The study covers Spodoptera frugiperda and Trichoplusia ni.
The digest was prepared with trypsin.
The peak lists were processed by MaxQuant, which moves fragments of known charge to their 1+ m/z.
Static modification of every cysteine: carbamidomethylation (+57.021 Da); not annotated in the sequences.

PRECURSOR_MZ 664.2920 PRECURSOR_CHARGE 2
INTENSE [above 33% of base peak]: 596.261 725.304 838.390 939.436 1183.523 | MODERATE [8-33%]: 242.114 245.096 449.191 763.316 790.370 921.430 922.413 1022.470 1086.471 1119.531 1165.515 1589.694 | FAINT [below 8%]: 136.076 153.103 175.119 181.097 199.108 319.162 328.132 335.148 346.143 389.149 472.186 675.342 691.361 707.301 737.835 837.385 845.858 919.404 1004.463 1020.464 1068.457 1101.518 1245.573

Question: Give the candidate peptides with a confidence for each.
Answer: SGPM[Oxidation]TLEFNCR - firm, 99%

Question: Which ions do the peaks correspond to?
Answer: 175.119: y1, 242.114: b3, 245.096: internal PM[Oxidation], 328.132: internal PM[Oxidation]T-H2O, 335.148: y2, 346.143: internal PM[Oxidation]T, 389.149: b4, 449.191: y3, 472.186: b5-H2O, 596.261: y4, 725.304: y5, 838.390: y6, 921.430: y7-H2O, 922.413: y7-NH3, 939.436: y7, 1022.470: y8-CH4SO, 1068.457: y8-H2O, 1086.471: y8, 1119.531: y9-CH4SO, 1165.515: y9-H2O, 1183.523: y9